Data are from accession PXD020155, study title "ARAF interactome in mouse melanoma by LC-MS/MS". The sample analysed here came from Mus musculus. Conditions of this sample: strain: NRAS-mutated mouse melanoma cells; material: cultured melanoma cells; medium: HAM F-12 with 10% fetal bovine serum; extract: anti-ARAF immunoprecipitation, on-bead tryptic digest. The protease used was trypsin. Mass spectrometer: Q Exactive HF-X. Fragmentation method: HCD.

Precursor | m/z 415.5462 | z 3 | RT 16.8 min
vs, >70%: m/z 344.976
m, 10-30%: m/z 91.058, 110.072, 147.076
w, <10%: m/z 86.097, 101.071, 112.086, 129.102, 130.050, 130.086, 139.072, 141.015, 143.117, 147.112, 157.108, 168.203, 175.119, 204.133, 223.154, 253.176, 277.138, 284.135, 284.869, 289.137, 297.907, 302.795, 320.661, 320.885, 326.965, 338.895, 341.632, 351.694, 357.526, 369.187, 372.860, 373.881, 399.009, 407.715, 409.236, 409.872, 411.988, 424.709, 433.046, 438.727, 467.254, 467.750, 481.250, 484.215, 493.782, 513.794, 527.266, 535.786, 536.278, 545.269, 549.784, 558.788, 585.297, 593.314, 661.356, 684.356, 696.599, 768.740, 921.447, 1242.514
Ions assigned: y1 147.08 | y2 284.14 | y7++ 438.73 | b3 369.19 | b4 484.22 | b5++ 320.66 | b7++ 424.71 | b8++ 481.25 | b9++ 549.78 | y1-NH3 130.05 | p-NH3+++ 409.87 | imm L/I 86.10 | imm Q 101.07 | imm H 110.07 | imm R-NH3 112.09
Leading candidate: RPDDRAHLHQ (secure)
Molecular formula: C51H81N21O16
Precursor mass error: -0.2 ppm
Intensity explained: 28%
Bond coverage: 6 of 9
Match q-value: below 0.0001
From protein: BTB/POZ domain-containing adapter for CUL3-mediated RhoA degradation protein 3 (Kctd10, Q922M3)
Species: Mus musculus